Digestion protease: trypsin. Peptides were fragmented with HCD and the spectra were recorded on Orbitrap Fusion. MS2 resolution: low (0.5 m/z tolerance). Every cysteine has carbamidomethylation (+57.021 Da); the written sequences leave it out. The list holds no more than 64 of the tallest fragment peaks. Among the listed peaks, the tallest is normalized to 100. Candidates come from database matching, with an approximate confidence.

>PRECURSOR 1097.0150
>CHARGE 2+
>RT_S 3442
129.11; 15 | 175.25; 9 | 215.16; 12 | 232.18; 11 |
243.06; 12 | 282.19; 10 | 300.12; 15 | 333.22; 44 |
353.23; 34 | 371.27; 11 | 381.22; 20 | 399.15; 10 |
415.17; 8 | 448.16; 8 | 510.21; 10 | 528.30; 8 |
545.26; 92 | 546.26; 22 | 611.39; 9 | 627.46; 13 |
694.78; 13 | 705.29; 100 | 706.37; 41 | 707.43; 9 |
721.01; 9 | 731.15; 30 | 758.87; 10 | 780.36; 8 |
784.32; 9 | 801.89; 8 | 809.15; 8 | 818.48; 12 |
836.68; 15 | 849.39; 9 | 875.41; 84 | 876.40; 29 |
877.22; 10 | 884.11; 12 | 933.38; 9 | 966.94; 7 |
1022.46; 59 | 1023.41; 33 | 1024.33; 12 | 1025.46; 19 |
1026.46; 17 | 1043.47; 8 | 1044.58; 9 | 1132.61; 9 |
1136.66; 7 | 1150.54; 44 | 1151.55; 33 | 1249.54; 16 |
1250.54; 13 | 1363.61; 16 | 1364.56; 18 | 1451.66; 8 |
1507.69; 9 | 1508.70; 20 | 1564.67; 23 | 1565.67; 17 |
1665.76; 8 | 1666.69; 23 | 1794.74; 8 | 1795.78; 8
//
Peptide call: EIGVETGGSNVQFGICPDTGR (99%)
PTMs: only the fixed ones | Molecular formula: C91H145N27O34S | Mass error: -0.6 ppm | Bond coverage: 18 of 20 | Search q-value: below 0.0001 | Observed mass: 2192.015 Da
Peak labels: 705.29 = y6; 545.26 = y5; 875.41 = y8; 1022.46 = y9; 333.22 = y3; 1150.54 = y10; 706.37 = y6+i; 1023.41 = y9+i; 1151.55 = y10+i; 876.40 = y8+i; 1564.67 = y15; 546.26 = y5+i; 381.22 = b4-18; 1025.46 = b11-18; 1565.67 = y15+i; 1363.61 = y12; 1249.54 = y11; 300.12 = b3; 1250.54 = y11+i; 215.16 = a2; 243.06 = b2; 818.48 = y7; 371.27 = a4; 232.18 = y2; 399.15 = b4; 282.19 = b3-18; 510.21 = b5-18; 1132.61 = y10-18; 611.39 = b6-18; 175.25 = y1; 1507.69 = y14; 1665.76 = y16; 1794.74 = y17; 1043.47 = b11; 448.16 = y4; 1795.78 = y17+i; 528.30 = b5; 966.94 = y19-18(2+)